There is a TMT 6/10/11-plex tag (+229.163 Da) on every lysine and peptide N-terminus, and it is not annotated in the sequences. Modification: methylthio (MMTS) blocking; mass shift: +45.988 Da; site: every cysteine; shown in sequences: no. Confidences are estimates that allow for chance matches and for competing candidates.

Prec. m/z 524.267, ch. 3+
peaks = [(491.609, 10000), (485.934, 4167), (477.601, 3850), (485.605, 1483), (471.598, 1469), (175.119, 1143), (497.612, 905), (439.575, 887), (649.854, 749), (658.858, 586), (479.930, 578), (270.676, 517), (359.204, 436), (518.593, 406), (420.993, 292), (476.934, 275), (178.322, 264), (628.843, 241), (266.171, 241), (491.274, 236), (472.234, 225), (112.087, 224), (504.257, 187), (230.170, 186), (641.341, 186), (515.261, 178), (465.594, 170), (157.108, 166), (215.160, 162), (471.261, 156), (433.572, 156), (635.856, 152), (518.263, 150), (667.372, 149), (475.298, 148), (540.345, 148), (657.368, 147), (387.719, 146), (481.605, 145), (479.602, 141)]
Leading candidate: RAT[+79.9663]SEGESLRR
Assignment confidence: 75%
Also possible: RATS[+79.9663]EGESLRR (confidence 15%); RATSEGES[+79.9663]LRR (confidence 5%)
Protein match: Striated muscle-specific serine/threonine-protein kinase (Speg, Q62407)
Residues: 2496-2506
Precursor neutral mass: 1569.779 Da
Fragment annotation, assuming the first: prec-H3PO4^3+ (491.609); y1 (175.119); b10-H3PO4^2+ (649.854); b3-H3PO4^2+ (270.676); y6^2+ (359.204); prec-NH3^3+ (518.593); y4^2+ (266.171); Imm-R-NH3 (112.087); whole tag (230.170); b8-H3PO4^2+ (515.261); y1-H2O (157.108); prec-H2O^3+ (518.263); b3-H3PO4 (540.345)

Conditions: Species: Mus musculus. Conditions of this sample: strain: C57BL/6J; material: quadriceps muscle; extract: TiO2 phosphopeptide enrichment (acetyl-lysine flow-through); sex: female; mixed groups: young, aged, aged + Corylin, pooled reference. The protease here was trypsin. Instrument | Orbitrap Fusion Lumos.